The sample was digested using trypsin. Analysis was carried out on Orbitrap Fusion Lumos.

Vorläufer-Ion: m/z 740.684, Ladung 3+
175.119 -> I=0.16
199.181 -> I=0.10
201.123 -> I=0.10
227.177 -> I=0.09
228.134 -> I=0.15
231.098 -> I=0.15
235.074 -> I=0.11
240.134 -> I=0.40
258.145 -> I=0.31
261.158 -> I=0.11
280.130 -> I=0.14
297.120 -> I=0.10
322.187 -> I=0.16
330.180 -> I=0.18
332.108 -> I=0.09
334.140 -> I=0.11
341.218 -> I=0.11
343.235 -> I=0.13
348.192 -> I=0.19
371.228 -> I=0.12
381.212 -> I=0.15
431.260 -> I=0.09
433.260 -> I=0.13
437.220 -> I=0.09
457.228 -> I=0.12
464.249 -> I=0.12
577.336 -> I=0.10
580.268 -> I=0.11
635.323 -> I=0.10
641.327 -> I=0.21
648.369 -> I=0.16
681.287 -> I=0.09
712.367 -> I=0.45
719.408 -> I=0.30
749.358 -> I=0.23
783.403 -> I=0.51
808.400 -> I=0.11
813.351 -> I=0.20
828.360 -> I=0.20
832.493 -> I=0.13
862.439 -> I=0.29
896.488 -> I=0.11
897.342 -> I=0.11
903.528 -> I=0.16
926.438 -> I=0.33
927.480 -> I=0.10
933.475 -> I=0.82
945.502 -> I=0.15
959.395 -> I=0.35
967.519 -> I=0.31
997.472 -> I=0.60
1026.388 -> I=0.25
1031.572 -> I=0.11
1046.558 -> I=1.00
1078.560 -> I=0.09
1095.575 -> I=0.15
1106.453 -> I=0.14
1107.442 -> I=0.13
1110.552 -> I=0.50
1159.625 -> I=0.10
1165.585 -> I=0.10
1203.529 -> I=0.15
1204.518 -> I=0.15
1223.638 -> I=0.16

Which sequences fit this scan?
1) YSTEVDSDEVQALAALM[+15.9949]SFK (confidence 0.99)

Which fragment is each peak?
y7 at 783.40, y6 at 712.37, y17-NH3(2+) at 926.44, y9 at 967.52, y7-CH4SO at 719.41, b9 at 1026.39, y5 at 641.33, y9-CH4SO at 903.53, y6-CH4SO at 648.37, y3 at 381.21, y10 at 1095.58, y8-CH4SO at 832.49, b10-H2O at 1107.44, y4-CH4SO at 464.25, b3-H2O at 334.14, y8 at 896.49, b8 at 897.34, y5-CH4SO at 577.34, y10-NH3 at 1078.56, internal SDE at 332.11
Probably co-isolated: GSLILALNEM[+15.9949]TFR (2+, m/z 740.90): y1 at 175.12, b3 at 258.15, y2 at 322.19, b4 at 371.23, y6 at 813.35, y8 at 997.47, y9 at 1110.55, y10 at 1223.64